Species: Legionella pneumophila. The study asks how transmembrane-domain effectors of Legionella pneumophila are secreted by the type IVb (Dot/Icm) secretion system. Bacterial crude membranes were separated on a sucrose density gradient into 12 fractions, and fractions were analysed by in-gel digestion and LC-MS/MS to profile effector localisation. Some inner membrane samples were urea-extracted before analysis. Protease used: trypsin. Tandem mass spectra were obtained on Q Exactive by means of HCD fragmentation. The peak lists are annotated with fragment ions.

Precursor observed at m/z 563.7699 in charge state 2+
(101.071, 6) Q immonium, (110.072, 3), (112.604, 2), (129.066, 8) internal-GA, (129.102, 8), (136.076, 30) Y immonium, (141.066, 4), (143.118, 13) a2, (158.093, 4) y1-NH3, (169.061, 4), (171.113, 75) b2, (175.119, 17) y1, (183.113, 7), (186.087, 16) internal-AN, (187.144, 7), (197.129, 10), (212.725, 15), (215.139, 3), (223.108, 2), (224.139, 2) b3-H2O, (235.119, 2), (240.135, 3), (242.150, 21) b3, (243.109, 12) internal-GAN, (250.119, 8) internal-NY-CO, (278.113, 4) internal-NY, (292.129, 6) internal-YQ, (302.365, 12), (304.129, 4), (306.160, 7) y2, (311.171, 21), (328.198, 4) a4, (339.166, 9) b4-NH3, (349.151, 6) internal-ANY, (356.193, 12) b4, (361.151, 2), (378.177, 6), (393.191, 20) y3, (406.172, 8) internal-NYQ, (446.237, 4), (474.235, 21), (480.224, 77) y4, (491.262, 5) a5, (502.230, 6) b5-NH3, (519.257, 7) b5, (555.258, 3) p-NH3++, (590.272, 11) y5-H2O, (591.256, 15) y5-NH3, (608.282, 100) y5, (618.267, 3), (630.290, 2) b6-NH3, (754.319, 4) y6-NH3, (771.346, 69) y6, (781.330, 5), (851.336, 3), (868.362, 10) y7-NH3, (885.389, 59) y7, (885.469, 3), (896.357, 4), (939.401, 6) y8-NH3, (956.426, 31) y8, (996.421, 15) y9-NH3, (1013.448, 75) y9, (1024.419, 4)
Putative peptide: LGANYQSSMR
Conf.: 99%
Mods: none
Chemical formula: C46H75N15O16S
Error: +1.4 ppm
Cleavages seen: 9 of 9
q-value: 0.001
Precursor neutral mass: 1125.525 Da